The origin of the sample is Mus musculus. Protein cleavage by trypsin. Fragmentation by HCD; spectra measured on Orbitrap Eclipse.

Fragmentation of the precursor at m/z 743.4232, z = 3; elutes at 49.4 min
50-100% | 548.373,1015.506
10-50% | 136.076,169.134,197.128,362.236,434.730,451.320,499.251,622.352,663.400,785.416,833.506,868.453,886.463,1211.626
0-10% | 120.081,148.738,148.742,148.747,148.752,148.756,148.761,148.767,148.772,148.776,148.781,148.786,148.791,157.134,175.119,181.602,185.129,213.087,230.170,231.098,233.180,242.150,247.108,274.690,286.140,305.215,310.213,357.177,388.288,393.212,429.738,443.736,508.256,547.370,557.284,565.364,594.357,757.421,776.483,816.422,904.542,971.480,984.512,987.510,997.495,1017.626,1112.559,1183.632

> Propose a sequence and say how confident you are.
(+304.21)-GPYYTEPVIAGLDPK(+304.21)
Est. probability: 99%

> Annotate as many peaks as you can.
136.076 imm. Y, 157.134 IA-CO internal, 169.134 PV-CO internal, 185.129 IA internal, 197.128 PV internal, 213.087 DP internal, 231.098 TE internal, 242.150 IAG internal, 274.690 y(2)^2+, 286.140 GLD internal, 305.215 cleaved tag, 310.213 PVI internal, 357.177 AGLD internal, 362.236 b(1), 451.320 y(1), 548.373 y(2), 594.357 a(3), 622.352 b(3), 663.400 y(3), 757.421 a(4), 776.483 y(4), 785.416 b(4), 833.506 y(5), 868.453 b(5)-H2O, 886.463 b(5), 904.542 y(6), 987.510 a(6), 997.495 b(6)-H2O, 1015.506 b(6), 1017.626 y(7), 1112.559 b(7), 1183.632 a(8), 1211.626 b(8)

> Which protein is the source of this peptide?
Proteasome subunit beta type-3 (Psmb3, Q9R1P1), residues 101 to 115.

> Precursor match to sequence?
Since the calculated m/z is 743.4201, the error works out to +4.1 ppm.

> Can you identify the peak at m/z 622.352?
At m/z 622.352: b(3), corresponding to the first 3 residues (GPY), charge 1+.

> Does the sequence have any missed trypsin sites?
There are none.